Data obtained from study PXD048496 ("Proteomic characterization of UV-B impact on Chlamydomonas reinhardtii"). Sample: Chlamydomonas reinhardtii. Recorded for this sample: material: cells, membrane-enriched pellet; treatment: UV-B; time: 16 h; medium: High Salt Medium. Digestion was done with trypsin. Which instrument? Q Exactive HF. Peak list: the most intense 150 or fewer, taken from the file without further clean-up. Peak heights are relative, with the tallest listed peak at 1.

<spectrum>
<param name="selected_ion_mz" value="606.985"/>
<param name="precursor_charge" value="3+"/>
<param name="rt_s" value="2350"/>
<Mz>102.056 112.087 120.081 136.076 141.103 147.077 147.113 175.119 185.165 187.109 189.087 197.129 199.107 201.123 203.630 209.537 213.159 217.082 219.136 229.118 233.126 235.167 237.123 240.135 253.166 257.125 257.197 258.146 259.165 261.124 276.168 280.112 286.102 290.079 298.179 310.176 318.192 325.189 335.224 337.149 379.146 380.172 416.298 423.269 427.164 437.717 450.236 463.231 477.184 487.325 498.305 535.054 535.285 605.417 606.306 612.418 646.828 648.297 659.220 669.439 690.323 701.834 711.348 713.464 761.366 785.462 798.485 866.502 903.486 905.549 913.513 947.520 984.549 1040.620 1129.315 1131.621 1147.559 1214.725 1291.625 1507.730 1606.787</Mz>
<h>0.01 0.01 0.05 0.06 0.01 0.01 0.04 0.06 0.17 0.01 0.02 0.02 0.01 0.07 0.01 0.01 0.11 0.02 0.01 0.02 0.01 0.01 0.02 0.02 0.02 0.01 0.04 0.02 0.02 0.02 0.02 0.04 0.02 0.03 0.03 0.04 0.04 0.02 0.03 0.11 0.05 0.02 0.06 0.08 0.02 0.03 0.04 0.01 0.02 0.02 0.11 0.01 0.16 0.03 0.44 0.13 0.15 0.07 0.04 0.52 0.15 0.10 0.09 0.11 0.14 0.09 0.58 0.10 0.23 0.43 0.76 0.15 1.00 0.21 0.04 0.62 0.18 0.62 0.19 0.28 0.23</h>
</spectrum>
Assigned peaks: y1 at 175.119, y3 at 416.298, y5 at 612.418, y6 at 669.439, y6 2+ at 335.224, y7 at 798.485, y8 at 913.513, y9 at 984.549, y10 at 1131.621, y13 at 1507.730, y14 at 1606.787, b2 at 213.159, y12-H2O 2+ at 701.834, a2 at 185.165, int(VS) at 187.109, int(SE-CO) at 189.087, int(PV) at 197.129, int(SE) at 217.082, int(EC[+57.0215]) at 290.079, int(C[+57.0215]FA) at 379.146, imm E at 102.056, imm R-NH3 at 112.087, imm F at 120.081
Candidate: LVVSEC[+57.0215]FADEGPVLKR
Estimated probability: 99%
Formula: C80H131N21O25S
Calculated mass: 1817.9346 Da
Bonds covered: 10 of 15
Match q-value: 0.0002
Source protein: Large ribosomal subunit protein uL22c (ERY2, Q84U21)
Precursor neutral mass: 1817.933 Da